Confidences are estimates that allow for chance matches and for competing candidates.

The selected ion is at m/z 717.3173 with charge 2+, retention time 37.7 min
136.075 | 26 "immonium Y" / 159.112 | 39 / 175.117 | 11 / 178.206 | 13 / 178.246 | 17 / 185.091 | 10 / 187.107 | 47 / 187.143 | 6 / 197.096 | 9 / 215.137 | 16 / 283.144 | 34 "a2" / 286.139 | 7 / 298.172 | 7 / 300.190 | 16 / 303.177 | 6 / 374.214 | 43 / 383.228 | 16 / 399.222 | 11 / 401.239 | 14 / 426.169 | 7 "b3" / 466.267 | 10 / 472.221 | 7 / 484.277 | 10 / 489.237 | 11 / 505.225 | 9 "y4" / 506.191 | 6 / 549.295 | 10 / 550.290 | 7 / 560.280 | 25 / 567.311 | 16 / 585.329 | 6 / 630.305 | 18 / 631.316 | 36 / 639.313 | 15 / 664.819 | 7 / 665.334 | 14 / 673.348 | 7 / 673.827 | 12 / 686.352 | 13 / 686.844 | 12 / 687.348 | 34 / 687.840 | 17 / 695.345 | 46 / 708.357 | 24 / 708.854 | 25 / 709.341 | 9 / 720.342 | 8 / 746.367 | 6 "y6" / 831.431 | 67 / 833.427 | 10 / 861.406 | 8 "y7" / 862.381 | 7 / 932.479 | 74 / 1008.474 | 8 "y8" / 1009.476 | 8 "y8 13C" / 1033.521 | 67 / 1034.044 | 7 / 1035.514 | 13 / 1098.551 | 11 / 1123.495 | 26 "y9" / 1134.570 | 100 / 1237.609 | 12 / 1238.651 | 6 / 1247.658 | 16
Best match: FYDFDQIQDDK (90%)
PTMs: none; Formula: C65H88N14O23; Monoisotopic mass: 1432.6147 Da; Bond coverage: 5 of 10; Observed mass: 1432.620 Da; Order not shown by the fragments: F1-Y2, Q6-I7, Q8-K11
Probable co-eluting peptide: SVITTTISAADAAGR (2+), giving 187.11 is b2; 303.18 is y3; 374.21 is y4; 401.24 is b4; 560.28 is y6; 631.32 is y7

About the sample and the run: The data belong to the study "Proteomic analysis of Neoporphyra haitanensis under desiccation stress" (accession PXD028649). The sample under study is from Pyropia haitanensis. For digestion, trypsin was used. These are HCD spectra acquired on Orbitrap Fusion Lumos.